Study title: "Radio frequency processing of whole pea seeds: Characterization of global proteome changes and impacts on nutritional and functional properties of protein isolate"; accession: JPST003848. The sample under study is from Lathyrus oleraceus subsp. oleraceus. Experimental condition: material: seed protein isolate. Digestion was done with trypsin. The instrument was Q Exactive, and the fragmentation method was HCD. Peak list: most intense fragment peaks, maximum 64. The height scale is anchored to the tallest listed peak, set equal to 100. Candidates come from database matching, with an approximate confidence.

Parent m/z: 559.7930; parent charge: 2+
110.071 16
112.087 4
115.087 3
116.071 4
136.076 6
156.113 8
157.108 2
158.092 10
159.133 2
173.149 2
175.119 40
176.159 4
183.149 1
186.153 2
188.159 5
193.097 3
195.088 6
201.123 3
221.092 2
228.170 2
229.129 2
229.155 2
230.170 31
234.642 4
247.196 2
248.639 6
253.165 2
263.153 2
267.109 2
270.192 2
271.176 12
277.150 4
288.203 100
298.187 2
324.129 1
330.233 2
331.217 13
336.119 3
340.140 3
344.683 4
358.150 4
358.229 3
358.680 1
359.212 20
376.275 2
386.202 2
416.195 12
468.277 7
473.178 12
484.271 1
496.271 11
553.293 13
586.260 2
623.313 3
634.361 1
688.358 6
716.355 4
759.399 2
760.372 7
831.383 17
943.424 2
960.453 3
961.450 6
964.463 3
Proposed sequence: (tmt)-EHGYDLR
Confidence: 99%
Other possibilities: none in contention
Mods: a TMT 6/10/11-plex tag on the N-terminus
Theoretical neutral mass: 1117.5719 Da
Error: -0.4 ppm
Bonds covered: 6 of 6
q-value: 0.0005
Protein: Late embryogenesis abundant protein ECP63-like domain-containing protein (KIW84_031478, A0A9D4XRX4)
Residues: 33-39
Protein's organism: Pisum sativum
Measured neutral mass: 1117.571 Da
Order taken from the database: none
Peak assignments: 110.071: imm. H; 112.087: imm. R-NH3; 136.076: imm. Y; 157.108: y1-H2O; 158.092: y1-NH3; 175.119: y1; 193.097: internal GY-CO; 195.088: internal HG; 221.092: internal GY; 230.170: intact tag; 270.192: y2-H2O; 271.176: y2-NH3; 288.203: y2; 331.217: a1; 336.119: internal GYD; 358.150: internal HGY; 358.680: b4 2+; 359.212: b1; 386.202: y3-NH3; 416.195: b5 2+; 468.277: a2; 473.178: internal HGYD; 496.271: b2; 553.293: b3; 623.313: y5; 688.358: a4; 716.355: b4; 760.372: y6; 831.383: b5